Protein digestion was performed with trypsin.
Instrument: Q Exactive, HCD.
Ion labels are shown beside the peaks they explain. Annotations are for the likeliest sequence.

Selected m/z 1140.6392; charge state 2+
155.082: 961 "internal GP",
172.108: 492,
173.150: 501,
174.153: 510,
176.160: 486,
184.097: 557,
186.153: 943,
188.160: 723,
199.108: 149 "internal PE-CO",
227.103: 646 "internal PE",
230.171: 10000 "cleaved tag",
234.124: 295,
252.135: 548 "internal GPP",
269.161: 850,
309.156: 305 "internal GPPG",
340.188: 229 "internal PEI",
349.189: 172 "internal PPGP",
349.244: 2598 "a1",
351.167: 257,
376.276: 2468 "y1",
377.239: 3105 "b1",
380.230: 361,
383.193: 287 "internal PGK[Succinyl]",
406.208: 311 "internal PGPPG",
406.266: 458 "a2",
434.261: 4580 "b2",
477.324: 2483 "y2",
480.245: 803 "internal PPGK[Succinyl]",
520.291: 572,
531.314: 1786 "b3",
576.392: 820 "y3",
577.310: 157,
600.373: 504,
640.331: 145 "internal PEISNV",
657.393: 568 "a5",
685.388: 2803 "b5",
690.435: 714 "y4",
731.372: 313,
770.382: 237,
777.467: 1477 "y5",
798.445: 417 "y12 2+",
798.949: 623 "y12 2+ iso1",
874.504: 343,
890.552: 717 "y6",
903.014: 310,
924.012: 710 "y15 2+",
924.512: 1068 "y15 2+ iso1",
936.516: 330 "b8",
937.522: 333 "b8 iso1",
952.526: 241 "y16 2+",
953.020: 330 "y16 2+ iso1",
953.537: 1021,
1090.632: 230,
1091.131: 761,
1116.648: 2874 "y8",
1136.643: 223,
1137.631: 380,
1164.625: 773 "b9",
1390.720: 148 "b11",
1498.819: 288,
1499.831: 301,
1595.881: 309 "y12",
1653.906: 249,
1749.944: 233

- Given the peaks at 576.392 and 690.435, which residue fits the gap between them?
  A gap of 114.043 fits asparagine (N), residue mass 114.043.

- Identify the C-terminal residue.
  Residue: lysine (K).

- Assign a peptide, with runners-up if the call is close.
    [TMT6plex]-FGPPGPPGK[Succinyl]PEISNVTK[TMT6plex]: probable

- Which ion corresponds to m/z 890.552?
  m/z 890.552: y6, the last 6 residues (ISNVTK), charge 1+.

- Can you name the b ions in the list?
  b1, b2, b3, b5, b8, b9 and b11.